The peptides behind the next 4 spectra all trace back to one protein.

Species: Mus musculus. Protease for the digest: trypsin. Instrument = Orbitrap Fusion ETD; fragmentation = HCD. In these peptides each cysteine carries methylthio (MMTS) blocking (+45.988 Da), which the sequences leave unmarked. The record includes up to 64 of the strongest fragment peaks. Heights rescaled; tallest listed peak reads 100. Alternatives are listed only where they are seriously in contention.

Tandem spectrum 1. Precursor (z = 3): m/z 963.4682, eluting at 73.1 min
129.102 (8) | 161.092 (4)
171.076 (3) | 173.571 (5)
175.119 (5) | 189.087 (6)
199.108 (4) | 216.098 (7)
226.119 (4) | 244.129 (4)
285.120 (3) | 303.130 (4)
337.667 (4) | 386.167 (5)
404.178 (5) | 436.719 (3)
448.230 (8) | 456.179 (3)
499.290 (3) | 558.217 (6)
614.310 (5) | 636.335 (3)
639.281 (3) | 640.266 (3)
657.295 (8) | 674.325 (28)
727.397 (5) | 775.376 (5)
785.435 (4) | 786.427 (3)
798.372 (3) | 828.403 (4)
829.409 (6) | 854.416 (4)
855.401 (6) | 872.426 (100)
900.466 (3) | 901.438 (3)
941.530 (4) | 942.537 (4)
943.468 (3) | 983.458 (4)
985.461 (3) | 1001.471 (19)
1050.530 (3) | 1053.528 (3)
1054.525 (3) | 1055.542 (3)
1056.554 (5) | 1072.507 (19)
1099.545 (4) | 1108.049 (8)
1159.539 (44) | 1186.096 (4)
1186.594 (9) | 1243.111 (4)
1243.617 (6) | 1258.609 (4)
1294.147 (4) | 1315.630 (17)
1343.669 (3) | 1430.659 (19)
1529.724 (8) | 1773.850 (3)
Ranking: {"TSNTNGVDTILDKVDGVSAEPTPESWR": "99%"}
Fragment ions: 161.092 a2 | 171.076 b2-H2O | 175.119 y1 | 189.087 b2 | 199.108 int(PT) | 216.098 int(NT) | 244.129 int(DK) | 285.120 b3-H2O | 303.130 b3 | 337.667 y5^2+ | 386.167 b4-H2O | 404.178 b4 | 436.719 y7^2+ | 448.230 y3 | 558.217 b6-NH3 | 674.325 y5 | 775.376 y6 | 829.409 y15^2+ | 854.416 y7-H2O | 855.401 y7-NH3 | 872.426 y7 | 943.468 y17^2+ | 983.458 y8-H2O | 985.461 b10-H2O | 1001.471 y8 | 1050.530 y19^2+ | 1072.507 y9 | 1108.049 b22^2+ | 1159.539 y10 | 1186.096 y22^2+ | 1186.594 y22^2+ M+1 | 1243.111 y23^2+ | 1243.617 y23^2+ M+1 | 1258.609 y11 | 1315.630 y12 | 1430.659 y13 | 1529.724 y14

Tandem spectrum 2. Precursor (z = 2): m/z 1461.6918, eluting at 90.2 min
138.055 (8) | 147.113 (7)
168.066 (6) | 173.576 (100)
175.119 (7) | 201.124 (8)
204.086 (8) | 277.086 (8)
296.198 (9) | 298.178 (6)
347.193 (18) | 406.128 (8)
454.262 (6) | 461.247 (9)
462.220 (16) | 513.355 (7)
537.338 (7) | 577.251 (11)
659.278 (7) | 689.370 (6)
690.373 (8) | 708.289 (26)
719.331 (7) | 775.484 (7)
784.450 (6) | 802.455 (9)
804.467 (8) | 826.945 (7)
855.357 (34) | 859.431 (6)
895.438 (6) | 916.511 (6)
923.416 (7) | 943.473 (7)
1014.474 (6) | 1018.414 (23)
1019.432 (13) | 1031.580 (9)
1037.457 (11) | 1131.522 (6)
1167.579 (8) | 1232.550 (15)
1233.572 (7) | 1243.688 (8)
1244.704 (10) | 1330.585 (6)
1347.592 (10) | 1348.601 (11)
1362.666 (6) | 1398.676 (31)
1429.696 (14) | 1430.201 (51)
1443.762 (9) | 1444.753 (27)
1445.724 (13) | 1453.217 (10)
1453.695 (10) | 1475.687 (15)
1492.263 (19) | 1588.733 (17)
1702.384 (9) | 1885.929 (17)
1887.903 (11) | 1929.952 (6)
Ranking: {"VTLM(+15.99)EEGFNPTVIKDTLYFMDDAEK": "99%"}
Fragment ions: 147.113 y1 | 201.124 b2 | 296.198 b3-H2O | 298.178 int(PTV) | 347.193 y3 | 406.128 int(M(+15.99)EE) | 461.247 b4 | 462.220 y4 | 577.251 y5 | 708.289 y6 | 719.331 b6 | 855.357 y7 | 923.416 b8 | 943.473 y16^2+ | 1018.414 y8 | 1019.432 b9-H2O | 1037.457 b9 | 1131.522 y9 | 1232.550 y10 | 1347.592 y11 | 1348.601 y11 M+1 | 1429.696 b13-H2O | 1475.687 y12 | 1588.733 y13 | 1885.929 y16

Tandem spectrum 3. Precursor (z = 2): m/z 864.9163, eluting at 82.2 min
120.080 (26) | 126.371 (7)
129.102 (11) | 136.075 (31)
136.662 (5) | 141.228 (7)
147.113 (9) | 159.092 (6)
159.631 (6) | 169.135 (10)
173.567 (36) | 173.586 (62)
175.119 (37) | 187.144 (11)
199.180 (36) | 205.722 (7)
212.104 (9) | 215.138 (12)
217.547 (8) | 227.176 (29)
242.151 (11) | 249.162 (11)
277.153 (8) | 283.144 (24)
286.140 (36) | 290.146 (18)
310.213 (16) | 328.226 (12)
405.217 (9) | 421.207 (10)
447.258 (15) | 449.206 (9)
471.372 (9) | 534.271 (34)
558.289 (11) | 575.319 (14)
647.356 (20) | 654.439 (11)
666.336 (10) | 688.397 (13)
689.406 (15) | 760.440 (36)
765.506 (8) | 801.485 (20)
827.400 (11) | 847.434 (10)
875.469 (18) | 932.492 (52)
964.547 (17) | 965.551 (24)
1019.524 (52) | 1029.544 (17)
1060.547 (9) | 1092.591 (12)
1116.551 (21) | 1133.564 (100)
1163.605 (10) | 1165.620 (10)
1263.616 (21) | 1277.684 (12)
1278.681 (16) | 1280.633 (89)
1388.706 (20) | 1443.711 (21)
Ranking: {"GDIYFNSGDLLMIDR": "99%"}
Fragment ions: 120.080 imm. F | 136.075 imm. Y | 175.119 y1 | 249.162 int(IY-CO) | 277.153 int(IY) | 286.140 b3 | 290.146 y2 | 421.207 a4 | 449.206 b4 | 534.271 y4 | 647.356 y5 | 760.440 y6 | 827.400 y14-H2O^2+ | 875.469 y7 | 932.492 y8 | 1019.524 y9 | 1133.564 y10 | 1263.616 y11-NH3 | 1280.633 y11 | 1443.711 y12
Probably mixed in: IITITGTQDQIQNAQYLLQNSVK, charge 3, m/z 863.80; its peaks: 147.113 y1 | 227.176 b2 | 328.226 b3 | 447.258 y4 | 575.319 y5 | 688.397 y6 | 801.485 y7 | 964.547 y8 | 1277.684 y11

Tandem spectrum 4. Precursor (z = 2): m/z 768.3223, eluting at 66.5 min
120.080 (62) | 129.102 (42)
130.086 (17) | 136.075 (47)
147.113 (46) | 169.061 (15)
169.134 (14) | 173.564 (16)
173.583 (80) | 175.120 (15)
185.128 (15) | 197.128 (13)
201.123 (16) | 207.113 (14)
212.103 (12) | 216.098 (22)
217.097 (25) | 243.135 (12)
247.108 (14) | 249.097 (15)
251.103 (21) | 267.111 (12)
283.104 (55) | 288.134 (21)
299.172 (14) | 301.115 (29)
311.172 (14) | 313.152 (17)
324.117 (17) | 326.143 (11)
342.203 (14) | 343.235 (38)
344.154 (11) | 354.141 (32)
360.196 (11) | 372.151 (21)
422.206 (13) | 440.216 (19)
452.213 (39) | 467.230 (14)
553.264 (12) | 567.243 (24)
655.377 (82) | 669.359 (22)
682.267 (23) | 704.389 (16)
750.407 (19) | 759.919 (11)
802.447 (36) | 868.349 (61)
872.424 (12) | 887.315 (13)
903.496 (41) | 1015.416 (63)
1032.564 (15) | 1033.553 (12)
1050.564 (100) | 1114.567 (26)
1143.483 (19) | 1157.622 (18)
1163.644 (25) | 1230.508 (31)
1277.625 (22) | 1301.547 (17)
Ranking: {"FSASQFWDDCRK": "99%"}
Fragment ions: 120.080 imm. F | 129.102 y1-H2O | 130.086 y1-NH3 | 147.113 y1 | 207.113 a2 | 217.097 b2-H2O | 288.134 b3-H2O | 452.213 y3 | 567.243 y4 | 682.267 y5 | 868.349 y6 | 1015.416 y7 | 1143.483 y8 | 1230.508 y9 | 1301.547 y10

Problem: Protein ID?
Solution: Long-chain fatty acid transport protein 2 (Slc27a2, O35488).

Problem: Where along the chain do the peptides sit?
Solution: TSNTNGVDTILDKVDGVSAEPTPESWR (185-211), FSASQFWDDCRK (292-303), GDIYFNSGDLLMIDR (457-471), VTLMEEGFNPTVIKDTLYFMDDAEK (576-600).

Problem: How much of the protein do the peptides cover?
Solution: 79 of the 620 residues, or 13%.